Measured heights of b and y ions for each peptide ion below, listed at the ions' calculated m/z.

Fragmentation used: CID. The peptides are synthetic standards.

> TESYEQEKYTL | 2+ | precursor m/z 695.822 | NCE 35
[
• 231.098 → 10 (b2)
• 233.150 → 19 (y2)
• 318.130 → 2 (b3)
• 396.213 → 8 (y3)
• 455.729 → 1 (y7²⁺)
• 481.193 → 2 (b4)
• 498.219 → 2 (b8²⁺)
• 524.308 → 21 (y4)
• 537.261 → 1 (y8²⁺)
• 579.751 → 14 (b9²⁺)
• 580.777 → 8 (y9²⁺)
• 610.235 → 18 (b5)
• 630.275 → 100 (b10²⁺)
• 653.350 → 16 (y5)
• 738.294 → 6 (b6)
• 781.409 → 14 (y6)
• 867.337 → 16 (b7)
• 910.452 → 14 (y7)
• 995.432 → 21 (b8)
• 1073.515 → 8 (y8)
• 1158.495 → 58 (b9)
• 1160.547 → 34 (y9)
• 1259.543 → 8 (b10)
• 1289.590 → 1 (y10)
]

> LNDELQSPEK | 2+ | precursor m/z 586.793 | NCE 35
[
• 228.134 → 21 (b2)
• 276.155 → 3 (y2)
• 343.161 → 14 (b3)
• 351.195 → 1 (y6²⁺)
• 373.208 → 35 (y3)
• 415.716 → 1 (y7²⁺)
• 460.240 → 93 (y4)
• 472.204 → 22 (b4)
• 473.230 → 6 (y8²⁺)
• 530.251 → 15 (y9²⁺)
• 701.383 → 43 (y6)
• 713.346 → 34 (b6)
• 800.378 → 10 (b7)
• 830.425 → 32 (y7)
• 897.431 → 1 (b8)
• 945.452 → 100 (y8)
• 1026.474 → 14 (b9)
• 1059.495 → 14 (y9)
]

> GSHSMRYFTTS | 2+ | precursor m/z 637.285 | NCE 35
[
• 207.098 → 4 (y2)
• 282.120 → 4 (b3)
• 308.145 → 3 (y3)
• 328.650 → 1 (b6²⁺)
• 369.152 → 4 (b4)
• 410.182 → 2 (b7²⁺)
• 453.213 → 4 (y7²⁺)
• 455.214 → 4 (y4)
• 483.716 → 16 (b8²⁺)
• 500.192 → 5 (b5)
• 534.240 → 50 (b9²⁺)
• 565.258 → 50 (y9²⁺)
• 584.764 → 100 (b10²⁺)
• 608.774 → 12 (y10²⁺)
• 656.293 → 6 (b6)
• 774.378 → 6 (y6)
• 819.357 → 7 (b7)
• 905.419 → 11 (y7)
• 966.425 → 22 (b8)
• 992.451 → 23 (y8)
• 1067.473 → 10 (b9)
• 1129.510 → 1 (y9)
• 1168.520 → 1 (b10)
• 1216.542 → 1 (y10)
]

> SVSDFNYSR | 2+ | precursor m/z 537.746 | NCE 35
[
• 175.119 → 1 (y1)
• 187.108 → 19 (b2)
• 262.151 → 5 (y2)
• 274.140 → 3 (b3)
• 343.666 → 1 (y5²⁺)
• 389.167 → 4 (b4)
• 401.180 → 1 (y6²⁺)
• 425.214 → 6 (y3)
• 444.696 → 17 (y7²⁺)
• 494.230 → 2 (y8²⁺)
• 650.278 → 2 (b6)
• 686.326 → 10 (y5)
• 801.353 → 9 (y6)
• 813.341 → 2 (b7)
• 888.385 → 100 (y7)
• 900.373 → 1 (b8)
• 987.453 → 1 (y8)
]

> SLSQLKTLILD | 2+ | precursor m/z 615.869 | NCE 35
[
• 201.123 → 3 (b2)
• 247.129 → 36 (y2)
• 288.155 → 2 (b3)
• 329.200 → 3 (b6²⁺)
• 360.213 → 7 (y3)
• 408.265 → 1 (y7²⁺)
• 416.214 → 2 (b4)
• 436.266 → 2 (b8²⁺)
• 472.295 → 1 (y8²⁺)
• 473.297 → 2 (y4)
• 492.808 → 28 (b9²⁺)
• 515.811 → 14 (y9²⁺)
• 529.298 → 19 (b5)
• 549.350 → 78 (b10²⁺)
• 572.353 → 1 (y10²⁺)
• 574.345 → 7 (y5)
• 657.393 → 8 (b6)
• 702.440 → 21 (y6)
• 758.441 → 4 (b7)
• 815.524 → 10 (y7)
• 871.525 → 22 (b8)
• 943.582 → 4 (y8)
• 984.609 → 100 (b9)
• 1030.614 → 13 (y9)
• 1097.693 → 2 (b10)
]

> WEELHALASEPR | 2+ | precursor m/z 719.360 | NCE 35
[
• 272.172 → 51 (y2)
• 316.129 → 12 (b2)
• 336.687 → 1 (y6²⁺)
• 372.206 → 2 (y7²⁺)
• 401.214 → 6 (y3)
• 440.735 → 11 (y8²⁺)
• 445.172 → 22 (b3)
• 488.246 → 22 (y4)
• 497.277 → 6 (y9²⁺)
• 519.256 → 1 (b9²⁺)
• 558.256 → 10 (b4)
• 559.283 → 49 (y5)
• 561.799 → 25 (y10²⁺)
• 626.320 → 11 (y11²⁺)
• 632.304 → 1 (b11²⁺)
• 672.367 → 56 (y6)
• 695.315 → 35 (b5)
• 743.405 → 79 (y7)
• 766.352 → 34 (b6)
• 879.436 → 33 (b7)
• 880.464 → 100 (y8)
• 950.473 → 24 (b8)
• 993.548 → 29 (y9)
• 1037.505 → 9 (b9)
• 1122.590 → 21 (y10)
• 1166.548 → 45 (b10)
• 1251.633 → 2 (y11)
• 1263.600 → 1 (b11)
]

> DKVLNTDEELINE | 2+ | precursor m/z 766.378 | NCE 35
[
• 244.129 → 6 (b2)
• 262.103 → 26 (y2)
• 336.190 → 1 (b6²⁺)
• 343.198 → 5 (b3)
• 375.187 → 10 (y3)
• 456.282 → 10 (b4)
• 458.225 → 1 (b8²⁺)
• 488.271 → 13 (y4)
• 570.325 → 11 (b5)
• 579.288 → 9 (b10²⁺)
• 617.314 → 7 (y5)
• 635.830 → 28 (b11²⁺)
• 671.372 → 7 (b6)
• 692.851 → 42 (b12²⁺)
• 708.864 → 8 (y12²⁺)
• 746.357 → 6 (y6)
• 786.399 → 6 (b7)
• 861.384 → 6 (y7)
• 915.442 → 11 (b8)
• 962.431 → 10 (y8)
• 1044.484 → 16 (b9)
• 1076.474 → 19 (y9)
• 1157.568 → 38 (b10)
• 1189.558 → 4 (y10)
• 1270.652 → 100 (b11)
• 1288.627 → 5 (y11)
• 1384.695 → 2 (b12)
• 1416.722 → 1 (y12)
]

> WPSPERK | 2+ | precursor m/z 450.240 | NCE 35
[
• 147.113 → 5 (y1)
• 265.158 → 18 (y4²⁺)
• 284.139 → 37 (b2)
• 303.214 → 43 (y2)
• 308.674 → 79 (y5²⁺)
• 357.201 → 90 (y6²⁺)
• 371.171 → 47 (b3)
• 377.188 → 49 (b6²⁺)
• 432.257 → 88 (y3)
• 468.224 → 7 (b4)
• 529.309 → 53 (y4)
• 597.267 → 30 (b5)
• 616.341 → 100 (y5)
• 713.394 → 73 (y6)
• 753.368 → 12 (b6)
]

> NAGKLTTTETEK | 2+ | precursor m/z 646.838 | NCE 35
[
• 186.087 → 5 (b2)
• 243.109 → 5 (b3)
• 276.155 → 2 (y2)
• 293.171 → 1 (b6²⁺)
• 371.204 → 9 (b4)
• 377.203 → 12 (y3)
• 394.219 → 1 (b8²⁺)
• 405.198 → 1 (y7²⁺)
• 484.288 → 19 (b5)
• 506.246 → 5 (y4)
• 509.264 → 1 (b10²⁺)
• 525.787 → 9 (y9²⁺)
• 554.298 → 52 (y10²⁺)
• 573.786 → 3 (b11²⁺)
• 585.336 → 12 (b6)
• 589.817 → 32 (y11²⁺)
• 607.293 → 12 (y5)
• 686.383 → 3 (b7)
• 708.341 → 21 (y6)
• 787.431 → 4 (b8)
• 809.389 → 71 (y7)
• 916.473 → 8 (b9)
• 922.473 → 100 (y8)
• 1017.521 → 5 (b10)
• 1050.568 → 9 (y9)
• 1107.589 → 15 (y10)
• 1146.564 → 12 (b11)
• 1178.626 → 2 (y11)
]

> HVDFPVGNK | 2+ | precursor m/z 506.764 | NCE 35
[
• 147.113 → 1 (y1)
• 209.126 → 32 (y4²⁺)
• 237.135 → 44 (b2)
• 257.653 → 1 (y5²⁺)
• 261.156 → 3 (y2)
• 298.645 → 2 (b5²⁺)
• 318.177 → 9 (y3)
• 348.179 → 1 (b6²⁺)
• 352.162 → 13 (b3)
• 388.701 → 1 (y7²⁺)
• 417.246 → 1 (y4)
• 499.230 → 11 (b4)
• 514.298 → 11 (y5)
• 596.283 → 2 (b5)
• 661.367 → 29 (y6)
• 695.351 → 17 (b6)
• 752.373 → 5 (b7)
• 776.394 → 100 (y7)
• 866.416 → 8 (b8)
• 875.462 → 25 (y8)
]

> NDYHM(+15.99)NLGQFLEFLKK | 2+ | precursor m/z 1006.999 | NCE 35
[
• 388.292 → 4 (y3)
• 393.140 → 3 (b3)
• 530.199 → 9 (b4)
• 535.360 → 16 (y4)
• 545.225 → 2 (b9²⁺)
• 555.321 → 1 (y9²⁺)
• 618.759 → 2 (b10²⁺)
• 664.403 → 9 (y5)
• 675.301 → 4 (b11²⁺)
• 677.235 → 11 (b5)
• 739.822 → 4 (b12²⁺)
• 742.403 → 4 (y12²⁺)
• 777.487 → 9 (y6)
• 791.278 → 9 (b6)
• 810.932 → 22 (y13²⁺)
• 813.356 → 4 (b13²⁺)
• 869.898 → 6 (b14²⁺)
• 892.464 → 100 (y14²⁺)
• 904.362 → 17 (b7)
• 924.555 → 11 (y7)
• 933.946 → 9 (b15²⁺)
• 949.977 → 5 (y15²⁺)
• 961.383 → 10 (b8)
• 1052.614 → 4 (y8)
• 1089.442 → 7 (b9)
• 1109.635 → 30 (y9)
• 1222.719 → 8 (y10)
• 1236.510 → 6 (b10)
• 1336.762 → 14 (y11)
• 1349.594 → 8 (b11)
• 1478.637 → 10 (b12)
• 1483.798 → 13 (y12)
• 1620.857 → 1 (y13)
• 1625.705 → 6 (b13)
• 1738.789 → 8 (b14)
• 1866.884 → 1 (b15)
]

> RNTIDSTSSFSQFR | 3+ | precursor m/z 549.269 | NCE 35
[
• 175.119 → 1 (y1)
• 225.627 → 1 (y3²⁺)
• 243.145 → 1 (b4²⁺)
• 269.143 → 1 (y4²⁺)
• 271.151 → 1 (b2)
• 300.659 → 1 (b5²⁺)
• 322.187 → 7 (y2)
• 342.677 → 2 (y5²⁺)
• 344.175 → 1 (b6²⁺)
• 372.199 → 1 (b3)
• 386.193 → 5 (y6²⁺)
• 394.698 → 2 (b7²⁺)
• 429.709 → 6 (y7²⁺)
• 438.215 → 2 (b8²⁺)
• 450.246 → 6 (y3)
• 480.233 → 1 (y8²⁺)
• 481.731 → 2 (b9²⁺)
• 485.283 → 1 (b4)
• 523.749 → 2 (y9²⁺)
• 537.278 → 100 (y4)
• 555.265 → 1 (b10²⁺)
• 581.262 → 1 (y10²⁺)
• 598.781 → 3 (b11²⁺)
• 600.310 → 1 (b5)
• 662.810 → 6 (b12²⁺)
• 684.346 → 24 (y5)
• 687.342 → 1 (b6)
• 688.328 → 1 (y12²⁺)
• 736.344 → 5 (b13²⁺)
• 745.350 → 1 (y13²⁺)
• 771.378 → 6 (y6)
• 788.390 → 3 (b7)
• 858.410 → 3 (y7)
• 875.422 → 2 (b8)
• 959.458 → 1 (y8)
• 962.454 → 1 (b9)
• 1046.490 → 1 (y9)
• 1109.522 → 1 (b10)
• 1161.517 → 1 (y10)
• 1324.613 → 1 (b12)
]

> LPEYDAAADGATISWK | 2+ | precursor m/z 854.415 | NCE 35
[
• 333.192 → 7 (y2)
• 340.187 → 8 (b3)
• 420.224 → 31 (y3)
• 439.224 → 1 (y8²⁺)
• 503.250 → 6 (b4)
• 510.261 → 1 (y10²⁺)
• 533.308 → 12 (y4)
• 603.293 → 1 (y12²⁺)
• 618.277 → 30 (b5)
• 634.356 → 21 (y5)
• 684.825 → 1 (y13²⁺)
• 689.314 → 17 (b6)
• 705.393 → 7 (y6)
• 749.346 → 2 (y14²⁺)
• 760.351 → 22 (b7)
• 762.414 → 74 (y7)
• 797.873 → 79 (y15²⁺)
• 831.388 → 16 (b8)
• 877.441 → 65 (y8)
• 946.415 → 35 (b9)
• 948.479 → 100 (y9)
• 1003.437 → 2 (b10)
• 1019.516 → 82 (y10)
• 1074.474 → 9 (b11)
• 1090.553 → 70 (y11)
• 1175.521 → 6 (b12)
• 1205.580 → 60 (y12)
• 1288.606 → 11 (b13)
• 1368.643 → 43 (y13)
• 1375.638 → 4 (b14)
• 1497.686 → 24 (y14)
• 1561.717 → 3 (b15)
• 1594.738 → 2 (y15)
]

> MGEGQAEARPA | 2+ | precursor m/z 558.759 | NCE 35
[
• 187.108 → 30 (y2)
• 189.069 → 6 (b2)
• 272.148 → 1 (y5²⁺)
• 307.666 → 1 (y6²⁺)
• 318.112 → 17 (b3)
• 343.209 → 35 (y3)
• 371.696 → 2 (y7²⁺)
• 375.133 → 8 (b4)
• 400.206 → 1 (y8²⁺)
• 414.246 → 56 (y4)
• 464.728 → 11 (y9²⁺)
• 465.709 → 29 (b9²⁺)
• 493.239 → 13 (y10²⁺)
• 503.192 → 22 (b5)
• 514.235 → 6 (b10²⁺)
• 543.289 → 55 (y5)
• 574.229 → 9 (b6)
• 614.326 → 91 (y6)
• 703.272 → 20 (b7)
• 742.384 → 21 (y7)
• 774.309 → 18 (b8)
• 799.406 → 49 (y8)
• 928.448 → 9 (y9)
• 930.410 → 100 (b9)
• 985.470 → 15 (y10)
]